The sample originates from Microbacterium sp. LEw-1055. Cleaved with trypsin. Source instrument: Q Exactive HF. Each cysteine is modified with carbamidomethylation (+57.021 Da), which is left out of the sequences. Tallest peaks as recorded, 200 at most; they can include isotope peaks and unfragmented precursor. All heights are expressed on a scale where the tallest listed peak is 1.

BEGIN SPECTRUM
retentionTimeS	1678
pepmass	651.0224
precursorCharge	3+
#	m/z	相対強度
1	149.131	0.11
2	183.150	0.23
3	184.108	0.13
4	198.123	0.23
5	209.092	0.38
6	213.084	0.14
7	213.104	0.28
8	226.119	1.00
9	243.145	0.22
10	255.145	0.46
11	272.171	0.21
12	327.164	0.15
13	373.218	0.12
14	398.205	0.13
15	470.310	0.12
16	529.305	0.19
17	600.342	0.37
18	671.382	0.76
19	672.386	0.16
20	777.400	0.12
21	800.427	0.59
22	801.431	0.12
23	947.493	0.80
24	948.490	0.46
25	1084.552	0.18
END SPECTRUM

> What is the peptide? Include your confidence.
#1 KVNKPQTAHFEAAGVTPR [almost certain]

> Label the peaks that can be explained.
272.171 y2; 373.218 y3; 529.305 y5; 600.342 y6; 671.382 y7; 800.427 y8; 947.493 y9; 1084.552 y10; 470.310 b4; 255.145 y2-NH3; 198.123 int. PQ-CO; 226.119 int. PQ; 243.145 int. NK; 327.164 int. PQT; 398.205 int. PQTA; 672.386 y7 M+1; 801.431 y8 M+1; 948.490 y9 M+1

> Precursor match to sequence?
The calculated m/z is 651.0218, so the error is +0.9 ppm.

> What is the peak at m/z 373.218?
m/z 373.218 is assigned as y3, that is, the last 3 residues (TPR), charge 1+.

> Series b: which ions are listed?
b4.

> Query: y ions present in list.
y2, y3, y5, y6, y7, y8, y9 and y10.